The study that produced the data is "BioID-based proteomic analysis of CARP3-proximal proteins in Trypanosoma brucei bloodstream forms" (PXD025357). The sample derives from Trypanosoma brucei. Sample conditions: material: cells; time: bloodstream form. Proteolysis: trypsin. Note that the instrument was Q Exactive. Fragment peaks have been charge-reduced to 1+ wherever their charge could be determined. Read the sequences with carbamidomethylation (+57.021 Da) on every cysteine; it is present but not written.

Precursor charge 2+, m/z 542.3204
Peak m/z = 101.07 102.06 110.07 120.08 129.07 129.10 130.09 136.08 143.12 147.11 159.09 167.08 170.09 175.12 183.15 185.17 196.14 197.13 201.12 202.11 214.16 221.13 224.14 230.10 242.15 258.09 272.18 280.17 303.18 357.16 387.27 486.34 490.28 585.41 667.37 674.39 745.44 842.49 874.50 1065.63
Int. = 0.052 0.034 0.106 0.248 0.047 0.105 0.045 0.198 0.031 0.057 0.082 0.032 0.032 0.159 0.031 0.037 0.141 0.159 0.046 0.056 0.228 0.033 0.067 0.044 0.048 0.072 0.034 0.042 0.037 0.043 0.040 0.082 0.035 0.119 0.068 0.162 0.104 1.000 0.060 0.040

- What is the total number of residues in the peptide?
  Peptide length = 9 residues.

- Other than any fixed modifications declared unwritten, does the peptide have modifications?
  Nope.

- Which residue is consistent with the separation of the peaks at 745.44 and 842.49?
  The spacing of 97.05 matches proline (P), whose residue mass is 97.05.

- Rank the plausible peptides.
  QLPCVVVLR
Posterior probability: 0.99

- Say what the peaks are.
  842.49 (y7); 214.16 (a2); 175.12 (y1); 585.41 (y5); 745.44 (y6); 486.34 (y4); 258.09 (internal-PC); 224.14 (b2-H2O); 101.07 (a1); 242.15 (b2); 230.10 (internal-PC-CO); 357.16 (internal-PCV); 387.27 (y3)